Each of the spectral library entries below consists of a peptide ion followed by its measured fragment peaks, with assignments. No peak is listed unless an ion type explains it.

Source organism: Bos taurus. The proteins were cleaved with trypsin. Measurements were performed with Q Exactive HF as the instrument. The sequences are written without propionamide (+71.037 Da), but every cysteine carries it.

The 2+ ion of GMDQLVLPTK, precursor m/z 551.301
84.045	7 = immonium Q-17
84.081	10 = immonium K-17
86.097	47 = immonium L/I
101.071	10 = immonium Q
104.053	8 = immonium M
129.102	14 = y1-18
130.086	7 = y1-17
147.113	19 = y1
161.074	48 = a2
189.069	31 = b2
248.160	9 = y2
304.097	12 = b3
327.202	8 = y3-18
345.213	100 = y3
357.176	12 = int. DQL
390.754	4 = y7-18^2
456.244	6 = int. DQLV
458.297	43 = y4
557.365	27 = y5
670.448	22 = y6
781.478	5 = y7-17
913.534	18 = y8
Confidence in the match: 0.99

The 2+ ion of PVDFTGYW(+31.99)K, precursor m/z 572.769
84.081	6 = immonium K-17
120.081	6 = immonium F
129.102	8 = y1-18
130.086	6 = y1-17
136.076	8 = immonium Y
147.113	6 = y1
169.133	100 = a2
197.128	29 = b2
312.155	18 = b3
348.156	9 = y2-17
365.179	12 = y2
528.242	3 = y3
540.211	2 = int. TGYW(+31.99)
585.271	13 = y4
686.311	16 = y5
815.368	3 = y6-18
833.379	13 = y6
931.390	3 = y7-17
948.407	40 = y7
1047.476	14 = y8
Confidence in the match: 0.90

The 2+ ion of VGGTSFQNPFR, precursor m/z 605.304
112.087	7 = immonium R-17
120.081	14 = immonium F
129.103	14 = a2
157.097	16 = b2
157.109	4 = y1-18
158.092	10 = y1-17
175.119	100 = y1
198.087	4 = int. GGT-18
214.118	11 = b3
216.099	5 = int. GGT
228.098	13 = int. GTS-18
246.108	9 = int. GTS
297.156	6 = b4-18
419.240	33 = y3
518.252	7 = y9-18^2
533.282	29 = y4
546.766	5 = y10-18^2
661.341	30 = y5
808.409	29 = y6
895.437	35 = y7
996.481	5 = y8
1053.508	13 = y9
1110.524	22 = y10
Confidence in the match: 0.99

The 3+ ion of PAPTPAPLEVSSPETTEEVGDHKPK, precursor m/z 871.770
181.096	14 = int. PT-18
183.149	10 = int. PL-28
199.107	64 = int. PT
211.144	11 = int. PL
227.103	11 = int. PE
244.165	54 = y2
270.145	10 = int. APT
340.184	30 = int. PLE
349.186	14 = b4-18
367.196	56 = b4
379.234	9 = int. PAPL
439.255	19 = int. PLEV
508.276	20 = int. PAPLE
509.319	52 = y4
517.275	11 = b6-18
535.284	20 = b6
607.343	20 = int. PAPLEV
620.809	10 = y11^2
681.363	29 = y6
725.338	11 = y13-17^2
733.862	28 = y13^2
777.378	15 = y14^2
780.432	16 = y7
815.744	16 = y23^3
820.891	15 = y15^2
866.097	11 = precursor-17^3
874.463	20 = b9
909.474	22 = y8
926.446	10 = y17-17^2
934.949	31 = y17^2
1031.008	14 = y19-18^2
1031.505	22 = y19-17^2
1038.520	13 = y9
1040.011	96 = y19^2
1075.541	16 = y20^2
1115.046	22 = y21-18^2
1124.066	100 = y21^2
1139.563	10 = y10
1147.578	12 = b12
1174.581	13 = y22^2
1223.109	27 = y23^2
1240.618	11 = y11
1466.715	55 = y13
1553.744	13 = y14
1640.770	30 = y15
1739.811	10 = y16
Confidence in the match: 0.99